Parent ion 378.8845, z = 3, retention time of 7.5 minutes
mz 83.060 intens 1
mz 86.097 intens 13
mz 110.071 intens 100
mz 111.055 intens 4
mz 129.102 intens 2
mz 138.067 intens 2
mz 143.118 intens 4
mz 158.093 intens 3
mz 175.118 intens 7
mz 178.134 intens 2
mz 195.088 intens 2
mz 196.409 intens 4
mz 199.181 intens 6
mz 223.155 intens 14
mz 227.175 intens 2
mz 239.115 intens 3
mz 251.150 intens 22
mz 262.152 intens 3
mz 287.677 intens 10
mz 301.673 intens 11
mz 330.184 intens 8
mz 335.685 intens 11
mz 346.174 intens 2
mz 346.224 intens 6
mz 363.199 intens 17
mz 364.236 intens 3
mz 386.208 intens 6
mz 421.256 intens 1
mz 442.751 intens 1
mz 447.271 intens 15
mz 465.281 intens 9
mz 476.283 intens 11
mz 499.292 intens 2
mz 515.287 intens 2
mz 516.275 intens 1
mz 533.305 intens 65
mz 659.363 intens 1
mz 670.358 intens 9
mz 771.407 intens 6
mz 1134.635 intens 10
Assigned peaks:
imm(L/I)	86.10
imm(H)	110.07
y1-NH3	158.09
y1	175.12
int(HG)	195.09
int(LI-CO)	199.18
a2	223.16
int(LI)	227.18
int(TH)	239.12
b2	251.15
y2	262.15
b5^2	301.67
b6^2	330.18
y6^2	335.69
y3-NH3	346.17
b3-H2O	346.22
y3	363.20
b3	364.24
y7^2	386.21
y8^2	442.75
b4-H2O	447.27
b4	465.28
y4	476.28
y9^2	499.29
y5-H2O	515.29
y5-NH3	516.28
y5	533.31
b6	659.36
y6	670.36
y7	771.41
parent	1134.64
Interpretation: HLITHGITSR
Estimated confidence: 0.99
Modifications: none | Formula: C49H83N17O14 | Calculated monoisotopic mass: 1133.6305 Da | Precursor error: +1.0 ppm | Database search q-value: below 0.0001 | Protein match: Exo-1,4-beta-D-glucosaminidase (SMACR_05835, A0A8S8ZJT7) | Residues: 127-136 | Neutral mass: 1133.632 Da | Specificity: one end was not made by the enzyme

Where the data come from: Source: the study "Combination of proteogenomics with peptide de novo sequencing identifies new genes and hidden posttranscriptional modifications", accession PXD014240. Sample origin: Sordaria macrospora. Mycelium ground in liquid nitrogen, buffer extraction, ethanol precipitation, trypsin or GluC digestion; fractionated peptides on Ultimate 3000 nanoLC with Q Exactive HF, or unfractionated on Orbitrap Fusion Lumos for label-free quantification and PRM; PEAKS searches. The sample: strain: R19027 (wild type); genotype: wild type; genome: PRJNA391581; material: mycelium; time: 7 days; medium: BMM liquid medium; method: trypsin digestion, pH 8. Protein cleavage by trypsin.